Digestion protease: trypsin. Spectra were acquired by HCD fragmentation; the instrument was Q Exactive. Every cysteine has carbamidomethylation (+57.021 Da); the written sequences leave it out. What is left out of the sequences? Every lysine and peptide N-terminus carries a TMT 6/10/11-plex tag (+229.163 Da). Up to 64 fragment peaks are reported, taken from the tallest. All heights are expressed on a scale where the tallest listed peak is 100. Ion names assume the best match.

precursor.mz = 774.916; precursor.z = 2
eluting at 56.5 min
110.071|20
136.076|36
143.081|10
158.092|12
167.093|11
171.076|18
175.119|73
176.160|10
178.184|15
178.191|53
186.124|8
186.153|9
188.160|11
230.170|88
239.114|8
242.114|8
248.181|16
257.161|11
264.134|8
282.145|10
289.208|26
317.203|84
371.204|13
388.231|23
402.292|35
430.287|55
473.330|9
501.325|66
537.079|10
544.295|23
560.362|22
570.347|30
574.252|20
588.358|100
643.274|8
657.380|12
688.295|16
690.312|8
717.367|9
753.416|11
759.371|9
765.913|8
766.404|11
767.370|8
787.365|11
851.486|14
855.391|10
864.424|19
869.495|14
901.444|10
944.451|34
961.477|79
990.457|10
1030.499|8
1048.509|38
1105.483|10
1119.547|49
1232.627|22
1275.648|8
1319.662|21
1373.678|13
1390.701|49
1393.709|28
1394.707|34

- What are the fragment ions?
  y1 +R 175.119; y3 +NV 388.231; y6 +SYE 767.370; y7 +P 864.424; y8 +P 961.477; y9 +S 1048.509; y10 +A 1119.547; y11 +I 1232.627; b1 +S 317.203; b2 +I 430.287; b3 +A 501.325; b4 +S 588.358; b7 +PPS 869.495; b10 +YEN 1275.648; y1-NH3 158.092; y2-NH3 257.161; y3-NH3 371.204; y8-NH3 944.451; y9-H2O 1030.499; b4-H2O 570.347; b7-H2O 851.486; a1 289.208; a2 402.292; a3 473.330; a4 560.362; precursor-H2O 2+ 765.913; precursor-NH3 2+ 766.404; int. SPP-H2O 264.134; int. SPP 282.145; int. PPSYE 574.252; int. PPSYEN 688.295; int. PSYENV 690.312; Imm-Y 136.076; intact tag 230.170

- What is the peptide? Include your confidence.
  SIASPPSYENVR - high

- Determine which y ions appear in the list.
  y1, y3, y6, y7, y8, y9, y10 and y11.

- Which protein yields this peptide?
  Rho-related GTP-binding protein RhoG (RHOG, P84095), residues 83 to 94.